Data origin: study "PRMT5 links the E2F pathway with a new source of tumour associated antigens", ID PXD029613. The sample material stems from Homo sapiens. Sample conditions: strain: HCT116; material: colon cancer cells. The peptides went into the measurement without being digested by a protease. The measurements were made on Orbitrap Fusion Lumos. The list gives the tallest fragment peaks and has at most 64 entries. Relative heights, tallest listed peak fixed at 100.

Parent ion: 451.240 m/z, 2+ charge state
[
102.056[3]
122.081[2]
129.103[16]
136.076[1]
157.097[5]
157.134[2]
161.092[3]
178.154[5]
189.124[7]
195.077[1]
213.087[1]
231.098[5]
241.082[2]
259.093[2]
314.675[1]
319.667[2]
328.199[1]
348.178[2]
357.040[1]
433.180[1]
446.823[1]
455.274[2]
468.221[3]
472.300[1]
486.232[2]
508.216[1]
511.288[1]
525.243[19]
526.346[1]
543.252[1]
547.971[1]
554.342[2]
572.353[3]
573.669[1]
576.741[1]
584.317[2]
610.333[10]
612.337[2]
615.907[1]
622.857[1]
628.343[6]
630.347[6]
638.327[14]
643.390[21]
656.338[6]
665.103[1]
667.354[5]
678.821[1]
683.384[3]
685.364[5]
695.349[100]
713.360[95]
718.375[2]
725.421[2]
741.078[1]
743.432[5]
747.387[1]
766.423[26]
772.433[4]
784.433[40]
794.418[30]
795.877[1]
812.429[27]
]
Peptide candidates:
1. EEARGLGVA | confident, 99%
Chemical formula: C37H64N12O14 | Cleavages seen: 8 of 8 | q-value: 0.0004 | Source protein: Protein FAM110A (FAM110A, Q9BQ89) | Position in protein: 214-222 | Taxon: Homo sapiens
Assigned peaks: b7-H2O = 695.349 | b7 = 713.360 | a8 = 784.433 | b8-H2O = 794.418 | b8 = 812.429 | y7 = 643.390 | b5-H2O = 525.243 | internal GV-CO = 129.103 | b6-H2O = 638.327 | y2 = 189.124 | b6 = 656.338 | a6 = 628.343 | a7 = 685.364 | a2 = 231.098 | internal GV = 157.097 | y8 = 772.433 | y6 = 572.353 | b4-H2O = 468.221 | a1 = 102.056 | b7-H2O^2+ = 348.178 | b2-H2O = 241.082 | b2 = 259.093 | b4 = 486.232 | b6-H2O^2+ = 319.667 | b5 = 543.252